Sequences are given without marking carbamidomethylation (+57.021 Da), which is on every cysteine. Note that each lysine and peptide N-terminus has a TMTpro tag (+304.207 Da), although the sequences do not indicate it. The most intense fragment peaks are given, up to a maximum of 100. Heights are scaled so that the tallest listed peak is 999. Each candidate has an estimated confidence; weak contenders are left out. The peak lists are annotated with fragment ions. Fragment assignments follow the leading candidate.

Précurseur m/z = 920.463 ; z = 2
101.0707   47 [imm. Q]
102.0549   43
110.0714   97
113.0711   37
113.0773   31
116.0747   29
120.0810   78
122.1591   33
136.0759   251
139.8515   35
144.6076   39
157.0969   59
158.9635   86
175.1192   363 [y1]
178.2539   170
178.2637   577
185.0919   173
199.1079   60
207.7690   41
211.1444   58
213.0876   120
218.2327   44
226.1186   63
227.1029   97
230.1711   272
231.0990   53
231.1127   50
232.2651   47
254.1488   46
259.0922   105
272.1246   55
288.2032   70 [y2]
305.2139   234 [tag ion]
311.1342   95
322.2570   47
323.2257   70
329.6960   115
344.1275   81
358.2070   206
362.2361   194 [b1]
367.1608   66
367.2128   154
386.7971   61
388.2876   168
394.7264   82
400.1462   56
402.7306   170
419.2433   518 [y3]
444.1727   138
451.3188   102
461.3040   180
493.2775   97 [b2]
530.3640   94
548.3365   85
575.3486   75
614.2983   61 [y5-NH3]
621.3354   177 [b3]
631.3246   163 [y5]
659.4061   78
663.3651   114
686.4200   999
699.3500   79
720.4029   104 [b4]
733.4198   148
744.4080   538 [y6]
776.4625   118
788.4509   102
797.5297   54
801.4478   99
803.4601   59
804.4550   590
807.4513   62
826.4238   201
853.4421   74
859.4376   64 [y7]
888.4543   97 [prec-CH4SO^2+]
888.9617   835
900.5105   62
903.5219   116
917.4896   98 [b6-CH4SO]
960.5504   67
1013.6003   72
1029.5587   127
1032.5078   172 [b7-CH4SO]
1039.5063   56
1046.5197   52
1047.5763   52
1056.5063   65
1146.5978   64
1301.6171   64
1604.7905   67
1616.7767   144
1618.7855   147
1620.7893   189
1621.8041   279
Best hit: GMQVNM[+15.9949]DIPDMLR
Probability correct: 99%
Competing matches: -
Modified residues: oxidation on M6; Calculated mass: 1838.9014 Da; Explained intensity: 23%; Bond coverage: 10 of 12; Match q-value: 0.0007; From protein: Nebulette (Nebl, B7ZCI2); Protein positions: 535-547; Taxon: Mus musculus; Observed mass: 1838.911 Da; Order not shown by the fragments: N5-M6, P9-D10

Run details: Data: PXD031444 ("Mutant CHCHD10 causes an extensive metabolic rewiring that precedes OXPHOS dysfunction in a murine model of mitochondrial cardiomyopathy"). The specimen is from Mus musculus. Sample details: material: heart. The peptides come from proteins digested with trypsin. The mass spectrometer used was Orbitrap Fusion Lumos, with HCD as the fragmentation method.